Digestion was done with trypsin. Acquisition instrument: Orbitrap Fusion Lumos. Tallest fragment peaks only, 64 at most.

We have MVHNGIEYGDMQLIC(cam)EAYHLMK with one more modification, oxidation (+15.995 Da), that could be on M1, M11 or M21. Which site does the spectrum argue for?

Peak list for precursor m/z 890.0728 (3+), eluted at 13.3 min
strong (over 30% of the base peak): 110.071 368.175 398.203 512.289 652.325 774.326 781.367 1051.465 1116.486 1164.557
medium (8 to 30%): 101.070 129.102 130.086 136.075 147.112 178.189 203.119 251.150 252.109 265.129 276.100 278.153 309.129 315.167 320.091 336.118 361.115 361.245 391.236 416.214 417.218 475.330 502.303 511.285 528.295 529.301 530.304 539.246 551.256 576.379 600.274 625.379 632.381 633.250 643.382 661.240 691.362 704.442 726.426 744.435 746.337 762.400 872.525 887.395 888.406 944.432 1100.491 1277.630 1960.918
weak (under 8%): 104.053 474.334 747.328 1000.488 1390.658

Position of the modification: M11. Written out: MVHNGIEYGDM(ox)QLIC(cam)EAYHLMK. b6 at 652.325, b7 at 781.367 and b10 at 1116.486: consistent with M11, not with M1. The ion evidence from y8 at 1051.465, y9 at 1164.557 and y10 at 1277.630 matches a modified M11 and not a modification on M21.

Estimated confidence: 99%
Interpreted peaks: Imm-Q 101.070, Imm-M 104.053, Imm-H 110.071, y1-H2O 129.102, y1-NH3 130.086, Imm-Y 136.075, y1 147.112, a2 203.119, int. HL 251.150, int. HN 252.109, int. M(ox)Q 276.100, y2 278.153, int. HNG 309.129, int. GDM(ox) 320.091, int. YGD 336.118, int. C(cam)EA 361.115, b3 368.175, y3 391.236, y4 528.295, b5 539.246, b6 652.325, y5 691.362, y6 762.400, b7 781.367, b8 944.432, y8 1051.465, b10 1116.486, y9 1164.557, y10 1277.630